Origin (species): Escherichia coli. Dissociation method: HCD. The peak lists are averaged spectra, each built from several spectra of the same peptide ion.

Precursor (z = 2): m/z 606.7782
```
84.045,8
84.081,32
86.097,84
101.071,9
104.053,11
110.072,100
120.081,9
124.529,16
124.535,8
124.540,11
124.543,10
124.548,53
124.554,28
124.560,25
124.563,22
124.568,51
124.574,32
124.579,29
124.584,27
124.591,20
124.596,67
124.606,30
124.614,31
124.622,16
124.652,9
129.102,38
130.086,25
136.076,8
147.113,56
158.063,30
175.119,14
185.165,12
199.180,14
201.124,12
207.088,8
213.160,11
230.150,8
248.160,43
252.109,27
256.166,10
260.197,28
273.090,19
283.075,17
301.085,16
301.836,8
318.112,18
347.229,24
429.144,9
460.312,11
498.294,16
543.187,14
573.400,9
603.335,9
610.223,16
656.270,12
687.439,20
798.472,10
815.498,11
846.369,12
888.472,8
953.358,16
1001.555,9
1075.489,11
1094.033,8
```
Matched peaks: y1 +K 147.113 | y2 +L 260.197 | y5 +IDD 603.335 | y10 1075.489 | b2 +HN 252.109 | b6 610.223 | b9 +IDD 953.358 | y1-H2O 129.102 | y1-NH3 130.086 | immonium K-NH3 84.081 | immonium L/I 86.097 | immonium H 110.072
Rank 1: HNDGADIDDLK - 99%
Mods: none
Molecular formula: C49H77N15O21
Intensity explained: 32%
Protein's organism: Escherichia coli
Residues the ladder does not order: D3-D6, I7-D9